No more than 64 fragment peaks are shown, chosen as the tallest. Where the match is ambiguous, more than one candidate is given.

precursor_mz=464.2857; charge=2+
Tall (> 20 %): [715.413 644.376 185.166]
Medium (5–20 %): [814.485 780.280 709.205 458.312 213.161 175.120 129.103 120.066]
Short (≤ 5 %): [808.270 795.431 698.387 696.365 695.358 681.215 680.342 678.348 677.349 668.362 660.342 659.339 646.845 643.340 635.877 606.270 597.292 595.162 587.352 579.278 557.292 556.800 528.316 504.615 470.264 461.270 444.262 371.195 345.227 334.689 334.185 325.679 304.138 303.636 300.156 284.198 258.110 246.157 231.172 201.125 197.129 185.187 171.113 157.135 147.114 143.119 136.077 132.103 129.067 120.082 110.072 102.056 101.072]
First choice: LVAGELVAR (99%)
Calculated mass: 926.5549 Da | Cleavages seen: 8 of 8 | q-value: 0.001
Annotation:
* 101.072 = int(AG-CO)
* 102.056 = immonium E
* 129.067 = int(AG)
* 143.119 = int(VA-CO)
* 171.113 = int(VA)
* 175.120 = y1
* 185.166 = a2
* 213.161 = b2
* 246.157 = y2
* 258.110 = int(AGE)
* 284.198 = b3
* 300.156 = int(GEL)
* 345.227 = y3
* 371.195 = int(AGEL)
* 458.312 = y4
* 470.264 = b5
* 587.352 = y5
* 644.376 = y6
* 698.387 = y7-NH3
* 715.413 = y7
* 814.485 = y8

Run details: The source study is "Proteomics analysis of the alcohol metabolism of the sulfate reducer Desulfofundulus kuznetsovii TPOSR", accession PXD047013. The sample analysed here came from Desulfofundulus sp. TPOSR. Recorded for this sample: strain: TPOSR (DSM 110707); genome: GCF_011393055.1; material: cells; time: mid-exponential phase. Proteolysis was carried out with trypsin. Which instrument and fragmentation? Orbitrap Exploris 480 and HCD.